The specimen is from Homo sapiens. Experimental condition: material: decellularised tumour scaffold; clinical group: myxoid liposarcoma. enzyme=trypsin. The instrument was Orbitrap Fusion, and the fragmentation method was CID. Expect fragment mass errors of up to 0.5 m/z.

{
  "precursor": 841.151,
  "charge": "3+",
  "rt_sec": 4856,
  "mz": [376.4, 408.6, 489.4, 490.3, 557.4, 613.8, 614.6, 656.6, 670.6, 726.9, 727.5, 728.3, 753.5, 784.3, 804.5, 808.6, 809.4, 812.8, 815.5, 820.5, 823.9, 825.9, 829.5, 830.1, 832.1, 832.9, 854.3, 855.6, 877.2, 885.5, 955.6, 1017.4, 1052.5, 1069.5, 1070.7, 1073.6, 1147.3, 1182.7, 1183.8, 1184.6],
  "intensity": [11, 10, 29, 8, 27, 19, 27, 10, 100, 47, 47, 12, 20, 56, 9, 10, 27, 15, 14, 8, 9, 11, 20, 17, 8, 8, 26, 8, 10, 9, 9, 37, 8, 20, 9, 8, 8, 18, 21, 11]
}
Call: (+229.16)-DLK(+229.16)PSNLLLNTTC(+45.99)DLK(+229.16) [strong, 85%]; (+229.16)-DLK(+229.16)PSNLLINTTC(+45.99)DLK(+229.16) [very weak, 15%]
The sequence fits with Ile and with Leu.
Chemical formula: C102[13C]12H196N23[15N]3O32S2
Monoisotopic mass: 2520.4264 Da
Neutral mass: 2520.431 Da
Fragment matches (best match): y1 376.4 | y2 489.4 | y4 753.5 | y6 955.6 | y7 1069.5 | y8 1182.7 | b3 815.5 | b3(2+) 408.6 | b6(2+) 557.4 | b8(2+) 670.6 | b10(2+) 784.3 | b12(2+) 885.5 | b14(2+) 1017.4 | b15(2+) 1073.6 | y7-NH3 1052.5 | b9(2+) or y15(3+) 726.9 | y5 or y13(2+) 854.3 | y2 13C 490.3